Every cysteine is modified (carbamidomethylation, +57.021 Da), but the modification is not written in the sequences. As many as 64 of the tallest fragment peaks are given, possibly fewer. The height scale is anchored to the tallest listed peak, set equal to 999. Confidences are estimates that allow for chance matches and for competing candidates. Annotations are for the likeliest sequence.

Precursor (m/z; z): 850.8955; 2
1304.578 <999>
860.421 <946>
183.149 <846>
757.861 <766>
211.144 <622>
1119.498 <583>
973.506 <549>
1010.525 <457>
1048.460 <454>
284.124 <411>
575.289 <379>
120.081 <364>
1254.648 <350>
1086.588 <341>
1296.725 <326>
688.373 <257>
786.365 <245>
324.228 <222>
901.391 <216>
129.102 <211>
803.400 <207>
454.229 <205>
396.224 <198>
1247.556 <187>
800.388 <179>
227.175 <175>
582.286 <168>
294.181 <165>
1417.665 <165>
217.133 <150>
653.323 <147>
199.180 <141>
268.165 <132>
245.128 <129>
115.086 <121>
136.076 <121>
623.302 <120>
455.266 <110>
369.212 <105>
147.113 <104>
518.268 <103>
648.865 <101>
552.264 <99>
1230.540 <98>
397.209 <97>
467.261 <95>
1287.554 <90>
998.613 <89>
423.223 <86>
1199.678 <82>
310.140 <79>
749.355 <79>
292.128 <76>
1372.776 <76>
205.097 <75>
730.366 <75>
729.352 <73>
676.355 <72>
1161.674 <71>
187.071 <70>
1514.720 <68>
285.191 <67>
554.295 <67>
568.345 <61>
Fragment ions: 120.08 = imm(F) | 129.10 = y1-H2O | 136.08 = imm(Y) | 147.11 = y1 | 183.15 = int(PL-CO) | 187.07 = b2 | 211.14 = int(PL) | 268.17 = int(PLG) | 284.12 = b3 | 294.18 = y2 | 369.21 = a4 | 396.22 = int(PLGQ) | 397.21 = b4 | 423.22 = y3 | 454.23 = b5 | 467.26 = int(PLGQA) | 552.26 = y4 | 554.30 = a6 | 582.29 = b6 | 623.30 = y5 | 653.32 = b7 | 757.86 = y13++ | 786.37 = y6 | 800.39 = b8 | 901.39 = y7 | 1048.46 = y8 | 1119.50 = y9 | 1230.54 = y10-NH3 | 1247.56 = y10 | 1287.55 = y11-NH3 | 1304.58 = y11 | 1417.67 = y12 | 1514.72 = y13
First choice: ADPLGQAFDYAEEFK
Assignment confidence: firm
PTMs: none; Formula: C78H109N17O26; Precursor mass error: +2.0 ppm; Precursor neutral mass: 1699.776 Da; Order not fixed by the main ion series: A1-D2
Likely co-fragmented peptide: SKPNNSTAPLPFPILIGDIGGTNAR, charge 3, m/z 850.79; its peaks: 518.27 = y5 | 575.29 = y6 | 688.37 = y7 | 729.35 = b7 | 803.40 = y8 | 860.42 = y9 | 973.51 = y10 | 1010.53 = b10 | 1086.59 = y11 | 1199.68 = y12 | 1254.65 = b12 | 1296.73 = y13

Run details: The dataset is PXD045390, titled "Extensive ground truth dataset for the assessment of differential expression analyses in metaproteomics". The peptides result from digestion with trypsin. Run on Orbitrap Exploris 480, fragmented with HCD.